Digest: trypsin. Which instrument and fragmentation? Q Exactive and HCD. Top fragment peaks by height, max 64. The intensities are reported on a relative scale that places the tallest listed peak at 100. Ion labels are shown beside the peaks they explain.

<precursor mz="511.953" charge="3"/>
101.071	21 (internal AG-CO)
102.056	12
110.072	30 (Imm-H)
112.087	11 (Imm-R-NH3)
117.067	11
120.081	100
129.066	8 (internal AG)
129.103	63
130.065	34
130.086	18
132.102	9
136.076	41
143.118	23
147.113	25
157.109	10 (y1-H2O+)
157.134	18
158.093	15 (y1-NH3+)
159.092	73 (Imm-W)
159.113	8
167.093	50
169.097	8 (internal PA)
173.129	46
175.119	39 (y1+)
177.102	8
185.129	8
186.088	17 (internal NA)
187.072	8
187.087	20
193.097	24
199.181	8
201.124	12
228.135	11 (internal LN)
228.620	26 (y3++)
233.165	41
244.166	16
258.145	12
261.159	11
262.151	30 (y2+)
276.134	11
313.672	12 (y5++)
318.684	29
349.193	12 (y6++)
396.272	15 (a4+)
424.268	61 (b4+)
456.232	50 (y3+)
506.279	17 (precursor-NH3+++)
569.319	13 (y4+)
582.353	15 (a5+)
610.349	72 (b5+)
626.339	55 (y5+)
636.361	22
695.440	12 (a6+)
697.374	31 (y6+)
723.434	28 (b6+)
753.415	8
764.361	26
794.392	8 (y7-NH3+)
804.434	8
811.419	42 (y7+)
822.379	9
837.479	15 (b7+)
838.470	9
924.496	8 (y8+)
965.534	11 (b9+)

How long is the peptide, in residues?
13 residues.

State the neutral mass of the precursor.
The calculation (m/z − 1.00728) × 3 returns 1532.837 Da.

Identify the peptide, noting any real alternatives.
RPAVWLNAGIH(+57.02)SR
ID confidence: 90%
Next best: none

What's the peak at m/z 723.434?
Peak at m/z 723.434, assigned b6+: the first 6 residues (RPAVWL), charge 1+.